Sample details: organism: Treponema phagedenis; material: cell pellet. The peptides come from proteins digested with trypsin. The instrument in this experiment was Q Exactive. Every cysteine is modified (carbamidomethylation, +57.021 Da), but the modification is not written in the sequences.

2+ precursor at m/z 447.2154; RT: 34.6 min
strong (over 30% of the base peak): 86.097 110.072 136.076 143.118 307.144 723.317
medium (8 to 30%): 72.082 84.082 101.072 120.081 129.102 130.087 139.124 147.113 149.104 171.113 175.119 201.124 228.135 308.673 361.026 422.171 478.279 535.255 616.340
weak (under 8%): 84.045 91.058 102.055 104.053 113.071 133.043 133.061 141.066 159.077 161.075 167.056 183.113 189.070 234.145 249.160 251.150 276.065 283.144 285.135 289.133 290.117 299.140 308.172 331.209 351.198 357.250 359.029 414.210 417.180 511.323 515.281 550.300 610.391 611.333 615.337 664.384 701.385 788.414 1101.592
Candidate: GIGMIDCK
ID confidence: high, 99%
PTMs: only the fixed ones; Elemental formula: C36H64N10O12S2; Precursor mass error: +1.8 ppm; Matched intensity: 54%; Backbone bonds with an ion: 6 of 7; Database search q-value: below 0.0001; Observed mass: 892.416 Da
Ions assigned:
84.082  Imm-K-NH3
86.097  Imm-L/I
104.053  Imm-M
129.102  y1-H2O
130.087  y1-NH3
133.043  Imm-C(cam)
143.118  a2
147.113  y1
161.075  int GM-CO
171.113  b2
189.070  int GM
228.135  b3
276.065  int DC
289.133  y2-H2O
290.117  y2-NH3
307.144  y2
417.180  int GMID
422.171  y3
535.255  y4
723.317  y6